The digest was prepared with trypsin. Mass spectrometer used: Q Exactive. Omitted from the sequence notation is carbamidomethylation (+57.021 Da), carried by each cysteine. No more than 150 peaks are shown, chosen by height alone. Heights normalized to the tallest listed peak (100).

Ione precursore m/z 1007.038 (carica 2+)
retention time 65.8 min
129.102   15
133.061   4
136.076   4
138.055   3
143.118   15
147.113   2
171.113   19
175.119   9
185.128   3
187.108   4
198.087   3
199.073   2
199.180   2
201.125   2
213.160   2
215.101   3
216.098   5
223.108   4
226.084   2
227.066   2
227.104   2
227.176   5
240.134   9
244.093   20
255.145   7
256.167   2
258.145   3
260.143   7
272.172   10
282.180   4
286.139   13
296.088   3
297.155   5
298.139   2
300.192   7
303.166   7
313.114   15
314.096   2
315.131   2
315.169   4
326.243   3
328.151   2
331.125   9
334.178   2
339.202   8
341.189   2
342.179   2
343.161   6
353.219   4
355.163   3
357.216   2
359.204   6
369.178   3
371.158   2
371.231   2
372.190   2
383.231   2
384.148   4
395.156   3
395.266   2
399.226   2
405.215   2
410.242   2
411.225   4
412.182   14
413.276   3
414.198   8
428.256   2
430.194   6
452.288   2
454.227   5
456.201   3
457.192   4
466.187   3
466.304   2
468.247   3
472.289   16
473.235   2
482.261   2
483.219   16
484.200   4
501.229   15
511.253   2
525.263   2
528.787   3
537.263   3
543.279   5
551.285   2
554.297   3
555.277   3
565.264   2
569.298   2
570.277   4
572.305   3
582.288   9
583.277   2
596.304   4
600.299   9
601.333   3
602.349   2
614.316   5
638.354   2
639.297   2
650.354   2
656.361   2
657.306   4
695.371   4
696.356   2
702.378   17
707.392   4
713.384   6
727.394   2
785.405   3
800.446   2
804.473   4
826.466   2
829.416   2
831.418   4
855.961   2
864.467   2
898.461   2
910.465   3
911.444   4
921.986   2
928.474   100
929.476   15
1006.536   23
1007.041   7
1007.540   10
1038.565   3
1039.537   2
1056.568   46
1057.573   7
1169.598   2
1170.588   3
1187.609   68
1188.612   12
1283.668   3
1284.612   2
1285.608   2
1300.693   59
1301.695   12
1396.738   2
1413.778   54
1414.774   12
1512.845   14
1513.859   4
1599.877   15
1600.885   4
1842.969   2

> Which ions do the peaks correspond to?
175.119	y1
272.172	y2
359.204	y3
472.289	y4
601.333	y5
702.378	y6
831.418	y7
928.474	y8
1056.568	y9
528.787	y9^2
1187.609	y10
1300.693	y11
1413.778	y12
707.392	y12^2
1512.845	y13
1599.877	y14
800.446	y14^2
864.467	y15^2
1842.969	y16
921.986	y16^2
171.113	b2
286.139	b3
414.198	b4
501.229	b5
600.299	b6
713.384	b7
826.466	b8
255.145	y2-NH3
342.179	y3-NH3
910.465	y8-H2O
911.444	y8-NH3
1038.565	y9-H2O
1039.537	y9-NH3
1169.598	y10-H2O
1170.588	y10-NH3
1283.668	y11-NH3
1396.738	y12-NH3
855.961	y15-NH3^2
483.219	b5-H2O
484.200	b5-NH3
582.288	b6-H2O
583.277	b6-NH3
695.371	b7-H2O
696.356	b7-NH3
143.118	a2
258.145	a3
473.235	a5
572.305	a6
1007.041	precursor^2
187.108	internal SV
198.087	internal QS-H2O
199.180	internal LL-CO
201.125	internal LS
213.160	internal VL
215.101	internal VD
216.098	internal QS
227.104	internal PE
227.176	internal LL
244.093	internal DQ
260.143	internal MK
282.180	internal SVL-H2O
297.155	internal QSV-H2O
300.192	internal SVL
313.114	internal DQS-H2O
315.169	internal QSV
326.243	internal VLL
328.151	internal PET
331.125	internal DQS
343.161	internal VDQ
413.276	internal SVLL
430.194	internal VDQS
457.192	internal PETE
570.277	internal PETEL
657.306	internal PETELS
929.476	y8 M+1
1007.540	precursor^2 M+1
1057.573	y9 M+1
1188.612	y10 M+1
1301.695	y11 M+1
1414.774	y12 M+1
1513.859	y13 M+1
1600.885	y14 M+1

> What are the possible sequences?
{"AVDQSVLLMKPETELSPR": "99%"}

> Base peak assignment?
m/z 928.474 represents y8, namely the last 8 residues (PETELSPR), charge 1+.

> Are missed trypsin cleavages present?
No, none.